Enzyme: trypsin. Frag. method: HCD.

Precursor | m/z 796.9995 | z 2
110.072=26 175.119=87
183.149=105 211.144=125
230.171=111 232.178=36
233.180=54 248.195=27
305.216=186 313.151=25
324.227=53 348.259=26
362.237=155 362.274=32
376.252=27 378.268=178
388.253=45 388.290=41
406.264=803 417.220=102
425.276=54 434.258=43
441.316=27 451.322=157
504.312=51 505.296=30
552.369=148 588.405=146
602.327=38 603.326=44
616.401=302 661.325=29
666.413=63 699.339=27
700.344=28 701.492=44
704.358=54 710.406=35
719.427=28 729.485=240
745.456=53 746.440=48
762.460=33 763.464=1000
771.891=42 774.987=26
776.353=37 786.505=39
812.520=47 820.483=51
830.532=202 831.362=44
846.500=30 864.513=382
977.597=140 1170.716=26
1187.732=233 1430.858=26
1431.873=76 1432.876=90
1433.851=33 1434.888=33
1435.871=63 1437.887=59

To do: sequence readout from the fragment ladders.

Precursor (2+) at m/z 796.9995: neutral mass 1591.984 Da.

Reading the y ions from the C-terminus, with water plus a proton (19.018) as the start:
y1 451.322: +432.304 = K(+304.21)
y2 552.369: +101.047 = T
y3 666.413: +114.044 = N
y4 763.464: +97.051 = P
y5 864.513: +101.049 = T
y6 977.597: +113.084 = L/I
y8 1187.732: +210.135 = perhaps L/I + P (order unknown)
Last y -> MH+ (whole peptide): 405.26 = T with the terminal +304.21

b series, N-terminal end first, starting from the mass of a proton (1.007):
b1 406.264: +405.257 = T with the terminal +304.21
b3 616.401: +210.137 = perhaps L/I + P (order unknown)
b4 729.485: +113.084 = L/I
b5 830.532: +101.047 = T

That gives (tmtpro)-T[gap 210.137]LTPNTK(tmtpro); these steps do not settle the rest. Read L as L or I.

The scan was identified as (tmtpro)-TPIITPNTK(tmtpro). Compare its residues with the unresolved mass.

PI weighs 210.137, for the gap of 210.137.
Peptide mass: 1591.979 Da (calculated).

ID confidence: almost certain, 99%
Marked peaks: 763.464 -> y4+, 406.264 -> b1+, 864.513 -> y5+, 616.401 -> b3+, 729.485 -> b4+, 1187.732 -> y8+, 830.532 -> b5+, 305.216 -> whole tag, 378.268 -> a1+, 451.322 -> y1+, 552.369 -> y2+, 588.405 -> a3+, 977.597 -> y6+, 211.144 -> int PI, 183.149 -> int PI-CO, 666.413 -> y3+, 425.276 -> int PIIT, 745.456 -> y4-H2O+, 324.227 -> int PII, 746.440 -> y4-NH3+, 812.520 -> b5-H2O+, 701.492 -> a4+, 846.500 -> y5-H2O+, 1170.716 -> y8-NH3+, 313.151 -> int TPN